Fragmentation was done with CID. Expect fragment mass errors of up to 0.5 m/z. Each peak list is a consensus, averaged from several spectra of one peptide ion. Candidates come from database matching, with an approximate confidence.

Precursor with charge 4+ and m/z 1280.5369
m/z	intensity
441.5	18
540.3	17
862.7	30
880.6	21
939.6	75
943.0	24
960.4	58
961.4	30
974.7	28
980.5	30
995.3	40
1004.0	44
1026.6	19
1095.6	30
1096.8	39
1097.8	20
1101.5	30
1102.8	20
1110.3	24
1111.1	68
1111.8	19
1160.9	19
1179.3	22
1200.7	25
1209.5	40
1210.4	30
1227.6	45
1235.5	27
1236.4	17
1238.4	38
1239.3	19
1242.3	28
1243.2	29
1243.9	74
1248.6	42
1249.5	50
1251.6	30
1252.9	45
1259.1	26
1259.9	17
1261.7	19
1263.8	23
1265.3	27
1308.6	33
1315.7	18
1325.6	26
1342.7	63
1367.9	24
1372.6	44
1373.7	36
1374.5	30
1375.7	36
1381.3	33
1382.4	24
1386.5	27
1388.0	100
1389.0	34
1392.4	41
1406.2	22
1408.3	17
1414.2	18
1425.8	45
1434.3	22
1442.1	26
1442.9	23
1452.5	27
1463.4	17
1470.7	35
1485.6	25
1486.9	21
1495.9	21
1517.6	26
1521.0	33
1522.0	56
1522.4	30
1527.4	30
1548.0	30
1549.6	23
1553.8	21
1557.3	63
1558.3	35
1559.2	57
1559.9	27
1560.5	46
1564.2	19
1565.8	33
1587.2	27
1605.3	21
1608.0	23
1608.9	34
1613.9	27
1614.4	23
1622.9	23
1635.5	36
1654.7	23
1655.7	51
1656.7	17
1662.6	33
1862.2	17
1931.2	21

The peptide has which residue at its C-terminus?
Arginine, i.e. R.

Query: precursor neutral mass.
5118.118 Da, calculated as (m/z − 1.00728) × 4.

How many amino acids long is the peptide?
It contains 44 residues.

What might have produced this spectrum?
HC(cam)EEC(cam)EDGLENYC(cam)DHMTGTYNSPTPDEPGHTLGGYSQQIVVHER
Assignment confidence: confident, 99%

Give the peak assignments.
441.5 = y3; 540.3 = y4; 880.6 = y7; 939.6 = y17^2+; 960.4 = b7; 961.4 = b7 isotope; 1095.6 = y9; 1110.3 = y20^2+; 1209.5 = y22^2+; 1251.6 = b20^2+; 1252.9 = y23^2+; 1308.6 = b21^2+; 1315.7 = y11; 1372.6 = y12; 1373.7 = y12 isotope; 1414.2 = b37^3+; 1425.8 = y38^3+; 1442.1 = y26^2+ or b24-H2O^2+; 1521.0 = y28^2+; 1522.4 = y40^3+; 1557.3 = b26^2+; 1560.5 = b41^3+; 1654.7 = y30^2+; 1931.2 = y34^2+ or b34^2+

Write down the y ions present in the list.
y3, y4, y7, y9, y11, y12, y17, y20, y22, y23, y28, y30, y38 and y40.

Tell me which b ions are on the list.
b7, b20, b21, b26, b37 and b41.

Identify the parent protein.
Aldehyde reductase YahK (yahK, P75691), residues 95 to 138.